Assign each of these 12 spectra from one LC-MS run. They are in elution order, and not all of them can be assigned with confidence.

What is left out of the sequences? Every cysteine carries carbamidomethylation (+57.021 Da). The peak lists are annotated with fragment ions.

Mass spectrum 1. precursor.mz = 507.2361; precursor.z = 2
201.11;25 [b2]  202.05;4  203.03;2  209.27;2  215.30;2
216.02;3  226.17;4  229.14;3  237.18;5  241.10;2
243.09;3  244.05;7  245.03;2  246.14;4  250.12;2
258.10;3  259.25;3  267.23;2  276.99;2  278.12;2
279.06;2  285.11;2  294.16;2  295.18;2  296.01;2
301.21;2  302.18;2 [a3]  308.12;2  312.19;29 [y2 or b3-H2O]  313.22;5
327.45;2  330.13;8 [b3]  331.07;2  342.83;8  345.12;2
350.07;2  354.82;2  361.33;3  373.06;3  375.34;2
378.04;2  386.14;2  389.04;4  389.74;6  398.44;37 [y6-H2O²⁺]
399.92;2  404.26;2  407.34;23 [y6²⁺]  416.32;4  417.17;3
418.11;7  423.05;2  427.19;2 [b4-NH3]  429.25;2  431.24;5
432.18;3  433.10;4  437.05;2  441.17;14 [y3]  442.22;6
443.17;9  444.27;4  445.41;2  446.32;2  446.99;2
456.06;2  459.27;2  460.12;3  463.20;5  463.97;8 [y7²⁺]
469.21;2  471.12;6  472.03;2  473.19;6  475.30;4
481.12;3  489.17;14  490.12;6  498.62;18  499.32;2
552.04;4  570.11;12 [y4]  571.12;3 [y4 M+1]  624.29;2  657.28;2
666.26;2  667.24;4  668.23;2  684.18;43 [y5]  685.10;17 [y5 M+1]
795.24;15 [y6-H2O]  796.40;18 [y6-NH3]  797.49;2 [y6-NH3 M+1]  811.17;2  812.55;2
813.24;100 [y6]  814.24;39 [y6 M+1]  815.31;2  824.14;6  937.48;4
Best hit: SIENEEHR (confidence 99%)

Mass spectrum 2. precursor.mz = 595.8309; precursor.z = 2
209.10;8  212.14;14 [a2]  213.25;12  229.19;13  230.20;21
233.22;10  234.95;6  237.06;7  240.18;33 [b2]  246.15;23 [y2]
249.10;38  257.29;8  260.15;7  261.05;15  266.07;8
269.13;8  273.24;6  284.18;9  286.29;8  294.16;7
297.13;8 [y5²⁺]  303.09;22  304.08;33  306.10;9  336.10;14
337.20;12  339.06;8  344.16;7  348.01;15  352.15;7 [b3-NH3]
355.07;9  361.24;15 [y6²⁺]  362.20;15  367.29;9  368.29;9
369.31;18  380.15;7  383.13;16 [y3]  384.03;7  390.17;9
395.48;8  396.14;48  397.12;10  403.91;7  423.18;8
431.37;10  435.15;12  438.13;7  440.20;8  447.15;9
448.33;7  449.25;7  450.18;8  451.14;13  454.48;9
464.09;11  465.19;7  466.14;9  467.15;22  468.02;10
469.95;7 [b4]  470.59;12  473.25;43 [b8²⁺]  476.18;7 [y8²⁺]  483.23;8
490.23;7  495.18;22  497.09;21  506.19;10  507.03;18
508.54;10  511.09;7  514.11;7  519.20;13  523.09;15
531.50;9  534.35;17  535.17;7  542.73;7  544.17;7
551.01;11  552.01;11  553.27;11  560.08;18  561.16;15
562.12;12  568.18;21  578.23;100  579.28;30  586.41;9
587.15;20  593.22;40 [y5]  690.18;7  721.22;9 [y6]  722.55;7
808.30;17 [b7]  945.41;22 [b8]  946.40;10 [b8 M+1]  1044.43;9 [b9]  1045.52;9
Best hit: [-17.0265]-QQETKPIHVK (confidence 99%)

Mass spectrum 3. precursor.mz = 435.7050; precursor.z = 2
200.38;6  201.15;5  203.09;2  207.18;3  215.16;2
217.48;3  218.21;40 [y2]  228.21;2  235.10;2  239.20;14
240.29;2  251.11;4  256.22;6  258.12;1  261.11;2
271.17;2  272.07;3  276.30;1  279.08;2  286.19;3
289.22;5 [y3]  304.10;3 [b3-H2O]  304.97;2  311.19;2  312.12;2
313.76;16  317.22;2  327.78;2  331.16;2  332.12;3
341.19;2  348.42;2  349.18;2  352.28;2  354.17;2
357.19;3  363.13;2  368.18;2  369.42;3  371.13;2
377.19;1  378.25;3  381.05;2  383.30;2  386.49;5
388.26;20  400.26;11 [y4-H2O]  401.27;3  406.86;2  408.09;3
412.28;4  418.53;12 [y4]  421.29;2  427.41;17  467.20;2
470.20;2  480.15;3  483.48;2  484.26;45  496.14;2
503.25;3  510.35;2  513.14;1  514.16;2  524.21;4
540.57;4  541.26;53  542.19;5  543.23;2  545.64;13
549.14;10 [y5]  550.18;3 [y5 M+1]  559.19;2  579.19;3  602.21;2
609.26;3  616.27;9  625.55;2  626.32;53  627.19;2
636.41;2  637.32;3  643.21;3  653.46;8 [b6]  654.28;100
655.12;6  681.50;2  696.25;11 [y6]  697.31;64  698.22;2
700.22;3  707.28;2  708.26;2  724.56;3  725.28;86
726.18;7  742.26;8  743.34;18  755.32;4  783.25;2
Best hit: SSFMEAAK (confidence 90%)

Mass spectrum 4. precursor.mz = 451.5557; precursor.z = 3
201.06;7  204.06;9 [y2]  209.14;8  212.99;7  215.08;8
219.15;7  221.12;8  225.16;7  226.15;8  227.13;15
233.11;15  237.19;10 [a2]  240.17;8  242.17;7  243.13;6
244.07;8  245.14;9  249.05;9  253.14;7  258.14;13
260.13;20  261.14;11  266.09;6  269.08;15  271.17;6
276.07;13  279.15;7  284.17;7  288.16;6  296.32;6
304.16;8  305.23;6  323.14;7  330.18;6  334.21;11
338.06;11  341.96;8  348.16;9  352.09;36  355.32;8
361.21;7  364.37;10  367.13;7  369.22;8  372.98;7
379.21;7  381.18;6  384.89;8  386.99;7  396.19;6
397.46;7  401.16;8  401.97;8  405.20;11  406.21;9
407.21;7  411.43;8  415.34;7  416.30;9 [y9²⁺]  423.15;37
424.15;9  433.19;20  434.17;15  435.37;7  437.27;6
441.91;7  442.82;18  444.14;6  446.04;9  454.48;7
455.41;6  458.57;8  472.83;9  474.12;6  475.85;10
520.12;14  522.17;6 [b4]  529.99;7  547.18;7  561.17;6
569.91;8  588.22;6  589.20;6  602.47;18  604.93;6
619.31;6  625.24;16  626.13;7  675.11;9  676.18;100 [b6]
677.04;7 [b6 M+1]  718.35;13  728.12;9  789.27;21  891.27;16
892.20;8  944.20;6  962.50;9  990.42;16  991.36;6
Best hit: YTQEGPVGLM[+15.9949]GGK (confidence 40%)

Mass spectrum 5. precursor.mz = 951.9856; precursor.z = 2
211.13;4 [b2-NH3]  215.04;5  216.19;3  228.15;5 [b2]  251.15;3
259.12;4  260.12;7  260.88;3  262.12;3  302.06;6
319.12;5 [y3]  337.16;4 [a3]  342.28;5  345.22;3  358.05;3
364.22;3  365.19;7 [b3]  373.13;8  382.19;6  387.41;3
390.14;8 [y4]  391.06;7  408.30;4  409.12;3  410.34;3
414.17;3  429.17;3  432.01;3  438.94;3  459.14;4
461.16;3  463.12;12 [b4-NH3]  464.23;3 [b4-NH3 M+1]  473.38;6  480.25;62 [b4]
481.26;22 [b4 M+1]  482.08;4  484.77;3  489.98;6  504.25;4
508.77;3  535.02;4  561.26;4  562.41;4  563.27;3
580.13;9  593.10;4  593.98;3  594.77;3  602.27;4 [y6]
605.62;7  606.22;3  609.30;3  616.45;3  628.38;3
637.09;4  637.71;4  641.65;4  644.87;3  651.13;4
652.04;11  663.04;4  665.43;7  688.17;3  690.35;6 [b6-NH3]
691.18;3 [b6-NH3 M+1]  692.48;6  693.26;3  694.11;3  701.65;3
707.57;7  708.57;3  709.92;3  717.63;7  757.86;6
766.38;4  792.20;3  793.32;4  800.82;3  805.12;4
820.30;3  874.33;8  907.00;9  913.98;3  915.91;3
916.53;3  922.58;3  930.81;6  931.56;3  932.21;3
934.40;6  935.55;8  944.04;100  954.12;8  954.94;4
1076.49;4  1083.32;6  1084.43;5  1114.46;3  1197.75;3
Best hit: RAHDLNIGTYCIVASGR (confidence 99%)

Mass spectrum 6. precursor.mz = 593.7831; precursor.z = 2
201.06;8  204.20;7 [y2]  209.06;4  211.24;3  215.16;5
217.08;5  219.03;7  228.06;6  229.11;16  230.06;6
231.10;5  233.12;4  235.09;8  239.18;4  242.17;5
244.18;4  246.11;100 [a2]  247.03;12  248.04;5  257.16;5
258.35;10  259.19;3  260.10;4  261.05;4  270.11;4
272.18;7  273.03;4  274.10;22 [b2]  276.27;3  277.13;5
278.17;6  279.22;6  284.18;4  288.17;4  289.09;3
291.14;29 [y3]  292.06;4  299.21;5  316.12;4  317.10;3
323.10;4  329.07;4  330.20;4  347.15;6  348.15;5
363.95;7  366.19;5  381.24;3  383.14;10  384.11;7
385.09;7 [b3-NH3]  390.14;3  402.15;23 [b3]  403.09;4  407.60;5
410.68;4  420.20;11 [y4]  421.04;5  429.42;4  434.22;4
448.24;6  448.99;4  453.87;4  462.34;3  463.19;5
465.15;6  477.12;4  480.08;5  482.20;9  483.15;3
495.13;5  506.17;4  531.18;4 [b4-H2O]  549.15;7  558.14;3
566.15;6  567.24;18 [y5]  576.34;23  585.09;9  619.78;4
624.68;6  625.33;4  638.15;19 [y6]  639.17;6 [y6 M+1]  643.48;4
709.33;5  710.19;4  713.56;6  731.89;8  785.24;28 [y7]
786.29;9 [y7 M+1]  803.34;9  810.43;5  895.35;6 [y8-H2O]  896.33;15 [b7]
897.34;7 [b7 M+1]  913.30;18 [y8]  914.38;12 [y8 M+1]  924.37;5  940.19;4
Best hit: CLQFAFESGK (confidence 99%)

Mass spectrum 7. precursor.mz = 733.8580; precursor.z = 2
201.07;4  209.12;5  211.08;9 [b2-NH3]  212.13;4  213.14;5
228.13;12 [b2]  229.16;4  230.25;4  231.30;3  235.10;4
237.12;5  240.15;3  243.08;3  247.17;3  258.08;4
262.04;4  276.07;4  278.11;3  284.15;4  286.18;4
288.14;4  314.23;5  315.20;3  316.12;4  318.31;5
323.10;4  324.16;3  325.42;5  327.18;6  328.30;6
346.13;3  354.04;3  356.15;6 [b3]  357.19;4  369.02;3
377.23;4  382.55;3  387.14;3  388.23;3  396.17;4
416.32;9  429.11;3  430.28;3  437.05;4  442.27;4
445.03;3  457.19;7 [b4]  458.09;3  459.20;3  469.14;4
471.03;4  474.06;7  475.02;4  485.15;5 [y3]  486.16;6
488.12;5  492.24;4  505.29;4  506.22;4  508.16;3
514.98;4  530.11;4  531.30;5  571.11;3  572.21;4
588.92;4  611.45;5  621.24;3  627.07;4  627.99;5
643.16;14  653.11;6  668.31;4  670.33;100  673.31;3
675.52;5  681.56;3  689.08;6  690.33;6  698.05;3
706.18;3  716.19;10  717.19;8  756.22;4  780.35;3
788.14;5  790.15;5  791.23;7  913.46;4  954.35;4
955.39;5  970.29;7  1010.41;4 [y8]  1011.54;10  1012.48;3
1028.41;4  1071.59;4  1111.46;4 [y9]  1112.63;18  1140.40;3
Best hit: VQQTGYTGFYFR (confidence 90%)

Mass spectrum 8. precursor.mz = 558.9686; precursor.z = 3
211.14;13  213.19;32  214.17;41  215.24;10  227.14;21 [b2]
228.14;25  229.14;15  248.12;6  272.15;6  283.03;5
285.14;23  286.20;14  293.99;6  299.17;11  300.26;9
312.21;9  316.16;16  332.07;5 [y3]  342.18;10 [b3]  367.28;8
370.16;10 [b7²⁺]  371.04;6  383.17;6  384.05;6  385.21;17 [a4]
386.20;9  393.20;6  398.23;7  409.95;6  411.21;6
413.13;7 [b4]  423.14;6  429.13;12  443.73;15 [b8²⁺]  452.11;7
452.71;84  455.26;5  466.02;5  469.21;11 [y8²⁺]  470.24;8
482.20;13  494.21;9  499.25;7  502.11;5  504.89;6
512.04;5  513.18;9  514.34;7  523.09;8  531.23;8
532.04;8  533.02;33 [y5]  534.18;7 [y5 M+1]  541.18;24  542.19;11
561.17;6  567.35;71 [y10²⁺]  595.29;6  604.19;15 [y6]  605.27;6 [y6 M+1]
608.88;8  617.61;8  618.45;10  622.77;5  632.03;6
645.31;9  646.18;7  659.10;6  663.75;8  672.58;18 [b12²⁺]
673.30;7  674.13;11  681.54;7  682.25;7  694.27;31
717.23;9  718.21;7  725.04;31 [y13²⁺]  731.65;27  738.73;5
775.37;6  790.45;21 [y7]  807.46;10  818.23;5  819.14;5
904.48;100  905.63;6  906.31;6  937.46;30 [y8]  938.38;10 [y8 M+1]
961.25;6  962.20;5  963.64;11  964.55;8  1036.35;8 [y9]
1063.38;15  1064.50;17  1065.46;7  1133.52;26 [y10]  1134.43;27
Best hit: LIDAEPVFWANSGKK (confidence 99%)

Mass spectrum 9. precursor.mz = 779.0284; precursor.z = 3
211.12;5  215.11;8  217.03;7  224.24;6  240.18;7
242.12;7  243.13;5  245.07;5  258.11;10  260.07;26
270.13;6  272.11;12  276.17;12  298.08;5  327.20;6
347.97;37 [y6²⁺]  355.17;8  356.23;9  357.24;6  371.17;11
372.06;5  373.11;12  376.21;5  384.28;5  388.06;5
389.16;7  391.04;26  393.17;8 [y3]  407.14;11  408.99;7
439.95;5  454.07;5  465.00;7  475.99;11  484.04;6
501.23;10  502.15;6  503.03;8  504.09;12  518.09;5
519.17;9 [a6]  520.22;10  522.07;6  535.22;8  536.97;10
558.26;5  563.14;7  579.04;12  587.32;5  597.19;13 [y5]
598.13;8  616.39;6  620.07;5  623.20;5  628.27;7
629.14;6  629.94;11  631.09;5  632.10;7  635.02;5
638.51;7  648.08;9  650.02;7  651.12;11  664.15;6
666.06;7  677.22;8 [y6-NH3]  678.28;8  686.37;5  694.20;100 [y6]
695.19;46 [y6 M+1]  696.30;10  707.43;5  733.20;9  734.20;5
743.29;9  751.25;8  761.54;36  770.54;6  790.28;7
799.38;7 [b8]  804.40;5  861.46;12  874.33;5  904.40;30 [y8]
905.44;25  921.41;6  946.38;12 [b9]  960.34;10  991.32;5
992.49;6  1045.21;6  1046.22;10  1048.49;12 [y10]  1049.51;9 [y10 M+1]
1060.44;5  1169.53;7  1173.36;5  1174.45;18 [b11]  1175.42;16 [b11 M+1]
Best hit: AGTSDDDHFVEIGSPIPGFSMR (confidence 90%)

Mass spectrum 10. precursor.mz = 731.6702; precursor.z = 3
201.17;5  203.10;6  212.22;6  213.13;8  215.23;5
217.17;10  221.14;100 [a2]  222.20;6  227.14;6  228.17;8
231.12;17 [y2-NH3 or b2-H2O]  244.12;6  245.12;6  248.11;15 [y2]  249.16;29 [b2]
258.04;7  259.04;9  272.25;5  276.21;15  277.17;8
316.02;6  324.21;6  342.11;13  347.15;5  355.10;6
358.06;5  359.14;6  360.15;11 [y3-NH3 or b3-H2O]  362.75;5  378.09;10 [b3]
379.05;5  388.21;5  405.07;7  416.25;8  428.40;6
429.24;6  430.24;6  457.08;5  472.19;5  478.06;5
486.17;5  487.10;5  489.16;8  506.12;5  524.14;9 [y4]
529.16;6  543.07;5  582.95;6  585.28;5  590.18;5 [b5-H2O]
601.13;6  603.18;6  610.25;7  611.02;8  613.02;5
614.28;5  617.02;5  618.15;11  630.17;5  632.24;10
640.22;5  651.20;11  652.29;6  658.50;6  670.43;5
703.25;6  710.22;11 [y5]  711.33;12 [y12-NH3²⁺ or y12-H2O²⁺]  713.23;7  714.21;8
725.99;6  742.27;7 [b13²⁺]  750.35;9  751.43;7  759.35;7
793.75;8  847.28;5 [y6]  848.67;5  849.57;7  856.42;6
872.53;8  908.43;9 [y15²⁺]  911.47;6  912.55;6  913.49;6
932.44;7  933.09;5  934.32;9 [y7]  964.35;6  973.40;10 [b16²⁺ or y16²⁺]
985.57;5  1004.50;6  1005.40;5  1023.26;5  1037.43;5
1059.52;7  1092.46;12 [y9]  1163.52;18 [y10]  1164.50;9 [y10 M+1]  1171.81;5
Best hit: TFETEFQFASASHWFETK (confidence 99%)

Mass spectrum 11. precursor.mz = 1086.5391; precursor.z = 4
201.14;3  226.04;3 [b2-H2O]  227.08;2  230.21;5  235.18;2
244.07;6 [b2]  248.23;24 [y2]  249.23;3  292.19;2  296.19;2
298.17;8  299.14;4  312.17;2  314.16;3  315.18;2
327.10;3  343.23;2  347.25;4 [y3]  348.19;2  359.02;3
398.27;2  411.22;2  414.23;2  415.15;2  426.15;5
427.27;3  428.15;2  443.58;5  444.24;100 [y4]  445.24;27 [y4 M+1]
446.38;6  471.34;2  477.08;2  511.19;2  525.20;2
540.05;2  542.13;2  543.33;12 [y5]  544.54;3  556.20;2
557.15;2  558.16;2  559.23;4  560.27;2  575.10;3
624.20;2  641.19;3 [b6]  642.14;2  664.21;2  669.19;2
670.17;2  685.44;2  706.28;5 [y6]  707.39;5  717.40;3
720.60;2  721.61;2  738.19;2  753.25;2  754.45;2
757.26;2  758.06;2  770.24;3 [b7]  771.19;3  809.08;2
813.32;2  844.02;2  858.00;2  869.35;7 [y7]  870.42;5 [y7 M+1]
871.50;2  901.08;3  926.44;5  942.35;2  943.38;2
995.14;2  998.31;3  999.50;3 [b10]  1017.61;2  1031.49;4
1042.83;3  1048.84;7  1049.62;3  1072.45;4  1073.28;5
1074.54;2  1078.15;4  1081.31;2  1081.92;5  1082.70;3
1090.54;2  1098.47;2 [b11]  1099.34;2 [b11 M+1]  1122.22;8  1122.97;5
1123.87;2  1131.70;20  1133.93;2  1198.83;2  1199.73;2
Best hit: KDGINLETAGVNDLTATHPLTVYYLAENEDSEYYVPVTK (confidence 99%)

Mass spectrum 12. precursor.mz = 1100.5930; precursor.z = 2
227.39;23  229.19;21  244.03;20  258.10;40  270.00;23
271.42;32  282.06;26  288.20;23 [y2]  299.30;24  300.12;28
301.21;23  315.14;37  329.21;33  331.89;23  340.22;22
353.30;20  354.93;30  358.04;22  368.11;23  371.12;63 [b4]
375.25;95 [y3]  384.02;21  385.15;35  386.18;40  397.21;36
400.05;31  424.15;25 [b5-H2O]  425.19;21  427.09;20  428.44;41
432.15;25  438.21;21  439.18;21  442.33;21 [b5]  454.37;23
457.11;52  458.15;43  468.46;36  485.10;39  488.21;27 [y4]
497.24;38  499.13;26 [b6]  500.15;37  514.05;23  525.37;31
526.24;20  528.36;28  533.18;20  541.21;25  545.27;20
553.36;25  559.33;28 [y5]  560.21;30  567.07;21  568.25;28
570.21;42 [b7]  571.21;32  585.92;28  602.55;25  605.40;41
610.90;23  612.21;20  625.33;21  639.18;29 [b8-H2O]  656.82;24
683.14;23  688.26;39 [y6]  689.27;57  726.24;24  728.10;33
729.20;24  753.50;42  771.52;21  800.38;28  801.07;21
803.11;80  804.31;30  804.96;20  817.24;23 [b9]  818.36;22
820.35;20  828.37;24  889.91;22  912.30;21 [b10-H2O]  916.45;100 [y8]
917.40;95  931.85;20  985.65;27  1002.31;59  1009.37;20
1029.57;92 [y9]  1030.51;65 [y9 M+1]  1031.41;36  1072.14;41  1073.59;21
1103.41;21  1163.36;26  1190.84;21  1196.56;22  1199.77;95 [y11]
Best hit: AALDAGASCLAVAILDEAISLR (confidence 99%)

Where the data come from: In terms of species, the sample is from Bacillus subtilis subsp. subtilis NCIB 3610 = ATCC 6051 = DSM 10. Experimental condition: strain: NCIB 3610; material: pellicle biofilm cells; time: 32 h. Enzyme: trypsin. Fragmentation by HCD. Low-resolution MS/MS; allow 0.5 m/z on fragment masses.